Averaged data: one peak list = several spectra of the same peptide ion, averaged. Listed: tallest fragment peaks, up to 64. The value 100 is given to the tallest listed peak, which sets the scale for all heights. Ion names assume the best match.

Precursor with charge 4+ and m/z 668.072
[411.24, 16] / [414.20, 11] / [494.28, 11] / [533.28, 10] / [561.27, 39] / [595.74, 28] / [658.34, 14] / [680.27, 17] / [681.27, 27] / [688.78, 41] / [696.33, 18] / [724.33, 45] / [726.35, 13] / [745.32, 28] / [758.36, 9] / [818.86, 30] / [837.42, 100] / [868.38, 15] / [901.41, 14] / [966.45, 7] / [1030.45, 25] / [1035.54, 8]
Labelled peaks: 837.42 is b6; 724.33 is b5; 688.78 is y10^2; 561.27 is b4; 818.86 is y12^2; 745.32 is y11^2; 595.74 is y9^2; 1030.45 is y8; 696.33 is a5; 680.27 is y10-17^2; 411.24 is y3; 868.38 is y13^2; 901.41 is y7; 414.20 is b3; 494.28 is y4-64; 533.28 is a4; 966.45 is y8-64
Suggested sequence: IYHFYIPVFLWC[Carbamidomethyl]EDEVM[Oxidation]VHR
How sure: 99%
Elemental formula: C127H177N29O31S2
Calculated monoisotopic mass: 2668.2607 Da
Explained intensity: 86%
Residues whose order the peaks leave open: I1-H3, D14-M17, V18-R20

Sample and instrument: Organism of origin: Zea mays. Peptide fragmentation: CID.